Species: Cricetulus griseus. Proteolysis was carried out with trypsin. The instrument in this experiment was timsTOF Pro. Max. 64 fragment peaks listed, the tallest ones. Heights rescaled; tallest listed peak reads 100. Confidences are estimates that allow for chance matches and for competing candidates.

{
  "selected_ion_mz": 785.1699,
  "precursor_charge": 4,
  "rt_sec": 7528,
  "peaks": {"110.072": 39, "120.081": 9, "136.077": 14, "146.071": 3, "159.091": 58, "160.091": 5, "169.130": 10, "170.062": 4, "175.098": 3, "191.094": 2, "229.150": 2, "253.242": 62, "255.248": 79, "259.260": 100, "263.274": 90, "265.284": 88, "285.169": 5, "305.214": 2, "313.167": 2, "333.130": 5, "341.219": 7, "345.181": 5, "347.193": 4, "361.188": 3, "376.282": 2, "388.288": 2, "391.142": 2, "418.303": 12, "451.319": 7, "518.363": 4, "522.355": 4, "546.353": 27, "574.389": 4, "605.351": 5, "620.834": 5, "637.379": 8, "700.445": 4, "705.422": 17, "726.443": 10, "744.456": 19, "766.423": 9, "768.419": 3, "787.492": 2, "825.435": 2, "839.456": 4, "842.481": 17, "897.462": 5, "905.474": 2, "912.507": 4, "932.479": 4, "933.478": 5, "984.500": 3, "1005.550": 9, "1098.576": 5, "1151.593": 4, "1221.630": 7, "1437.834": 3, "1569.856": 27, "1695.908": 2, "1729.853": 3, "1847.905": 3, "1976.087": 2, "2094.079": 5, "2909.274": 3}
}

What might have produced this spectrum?
  (tmtpro)-LQPTWNDLGDK(tmtpro)YNSMEDAK(tmtpro)	99%

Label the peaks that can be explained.
mz,ion
136.077,Y immonium
159.091,W immonium
305.214,whole tag
418.303,b1
451.319,y1
518.363,a2
522.355,y2
546.353,b2
605.351,internal GDK(tmtpro)
637.379,y3
726.443,b4-H2O
744.456,b4
766.423,y4
768.419,internal GDK(tmtpro)Y
825.435,internal DK(tmtpro)YN
897.462,y5
933.478,y11(2+)
984.500,y6
2094.079,y13

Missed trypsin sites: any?
Yes, 1: after K11.